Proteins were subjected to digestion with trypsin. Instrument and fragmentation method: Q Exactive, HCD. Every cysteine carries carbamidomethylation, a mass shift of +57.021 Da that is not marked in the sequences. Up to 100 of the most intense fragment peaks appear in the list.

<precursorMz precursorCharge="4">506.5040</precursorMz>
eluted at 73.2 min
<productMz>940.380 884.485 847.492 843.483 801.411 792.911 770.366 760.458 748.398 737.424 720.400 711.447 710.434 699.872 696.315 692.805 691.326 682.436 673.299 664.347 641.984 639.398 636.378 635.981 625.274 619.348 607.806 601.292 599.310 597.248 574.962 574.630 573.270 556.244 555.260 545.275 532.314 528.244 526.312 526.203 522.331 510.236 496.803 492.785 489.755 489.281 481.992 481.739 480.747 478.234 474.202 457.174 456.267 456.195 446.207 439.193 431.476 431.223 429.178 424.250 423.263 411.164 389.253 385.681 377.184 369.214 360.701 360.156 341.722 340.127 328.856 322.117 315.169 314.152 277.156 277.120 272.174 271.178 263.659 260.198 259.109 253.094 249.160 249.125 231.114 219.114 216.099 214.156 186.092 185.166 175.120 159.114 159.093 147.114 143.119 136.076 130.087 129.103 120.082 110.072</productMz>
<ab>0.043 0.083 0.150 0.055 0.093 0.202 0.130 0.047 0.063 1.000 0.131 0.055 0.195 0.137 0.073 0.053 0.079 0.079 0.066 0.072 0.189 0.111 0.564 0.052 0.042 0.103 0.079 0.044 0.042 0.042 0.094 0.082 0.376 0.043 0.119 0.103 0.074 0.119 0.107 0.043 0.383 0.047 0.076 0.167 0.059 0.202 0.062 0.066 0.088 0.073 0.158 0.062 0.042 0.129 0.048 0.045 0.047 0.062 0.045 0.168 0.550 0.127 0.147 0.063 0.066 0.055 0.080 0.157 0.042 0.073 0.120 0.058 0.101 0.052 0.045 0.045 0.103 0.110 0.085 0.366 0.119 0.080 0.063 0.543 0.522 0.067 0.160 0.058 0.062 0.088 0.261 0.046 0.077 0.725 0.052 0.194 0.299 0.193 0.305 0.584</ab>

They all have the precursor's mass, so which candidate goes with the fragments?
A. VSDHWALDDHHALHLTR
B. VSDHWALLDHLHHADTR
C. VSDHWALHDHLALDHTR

Chosen: A (VSDHWALDDHHALHLTR). Ion types: b and y; matched: 20 for A, 10 for B and 11 for C.

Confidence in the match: 0.99
Assignments:
ion	m/z
Imm-H	110.072
Imm-W	159.093
a2	159.114
y1	175.120
y4^2+	263.659
int. SDH-18	322.117
y8^3+	328.856
int. SDH	340.127
y3	389.253
y7^2+	424.250
y14^4+	431.223
y14^4+ isotope	431.476
b4	439.193
y16^4+	481.739
y16^4+ isotope	481.992
y8^2+	492.785
int. SDHW	526.203
y4	526.312
y14^3+	574.630
y14^3+ isotope	574.962
y10^2+	607.806
b5	625.274
y5	639.398
y16^3+	641.984
y11^2+	664.347
b12^2+	692.805
b6	696.315
y12^2+	699.872
y6	710.434
y13^2+	792.911
y7	847.492